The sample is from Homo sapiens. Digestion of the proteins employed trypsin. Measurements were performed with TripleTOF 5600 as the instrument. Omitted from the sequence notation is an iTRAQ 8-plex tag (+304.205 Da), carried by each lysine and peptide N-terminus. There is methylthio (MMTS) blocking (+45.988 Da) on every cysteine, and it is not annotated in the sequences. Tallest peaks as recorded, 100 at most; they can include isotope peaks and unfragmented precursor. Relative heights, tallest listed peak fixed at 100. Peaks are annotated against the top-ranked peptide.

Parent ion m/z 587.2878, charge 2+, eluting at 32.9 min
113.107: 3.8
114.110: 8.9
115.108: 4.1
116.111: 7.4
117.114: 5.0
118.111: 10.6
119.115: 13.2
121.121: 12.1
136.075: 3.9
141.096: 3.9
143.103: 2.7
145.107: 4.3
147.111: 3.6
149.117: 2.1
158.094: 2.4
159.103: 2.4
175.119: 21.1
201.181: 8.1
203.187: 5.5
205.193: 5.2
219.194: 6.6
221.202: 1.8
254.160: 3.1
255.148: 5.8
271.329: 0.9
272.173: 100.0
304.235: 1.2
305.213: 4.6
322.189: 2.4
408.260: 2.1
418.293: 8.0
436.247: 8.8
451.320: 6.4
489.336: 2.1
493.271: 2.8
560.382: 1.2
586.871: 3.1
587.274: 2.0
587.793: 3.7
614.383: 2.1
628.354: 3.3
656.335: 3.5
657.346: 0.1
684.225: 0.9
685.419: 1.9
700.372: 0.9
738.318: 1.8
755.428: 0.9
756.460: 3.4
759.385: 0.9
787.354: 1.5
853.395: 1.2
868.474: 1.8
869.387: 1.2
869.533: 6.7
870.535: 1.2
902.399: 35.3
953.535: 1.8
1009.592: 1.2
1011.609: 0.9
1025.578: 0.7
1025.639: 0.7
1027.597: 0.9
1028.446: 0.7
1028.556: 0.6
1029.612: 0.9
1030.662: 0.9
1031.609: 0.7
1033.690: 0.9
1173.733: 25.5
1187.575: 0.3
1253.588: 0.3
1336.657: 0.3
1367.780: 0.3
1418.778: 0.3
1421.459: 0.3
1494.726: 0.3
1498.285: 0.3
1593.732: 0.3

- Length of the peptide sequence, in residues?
  Length: 7 residues.

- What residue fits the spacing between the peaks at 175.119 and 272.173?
  Peak-to-peak difference 97.054; matches proline (P), residue mass 97.053.

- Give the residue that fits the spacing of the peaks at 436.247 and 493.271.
  Delta = 57.024; match: glycine (G) (residue mass 57.021).

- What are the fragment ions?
  113.107 (reporter) | 114.110 (reporter) | 115.108 (reporter) | 116.111 (reporter) | 117.114 (reporter) | 118.111 (reporter) | 119.115 (reporter) | 121.121 (reporter) | 136.075 (imm(Y)) | 158.094 (y1-NH3) | 175.119 (y1) | 254.160 (y2-H2O) | 255.148 (y2-NH3) | 272.173 (y2) | 305.213 (whole tag) | 408.260 (a1) | 436.247 (b1) | 493.271 (b2) | 656.335 (b3) | 738.318 (y6) | 902.399 (b5)

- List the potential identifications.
  MGYMDPR - 95%

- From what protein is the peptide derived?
  Splicing factor, proline- and glutamine-rich (SFPQ, P23246), residues 600 to 606.

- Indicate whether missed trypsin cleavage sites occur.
  The peptide contains none.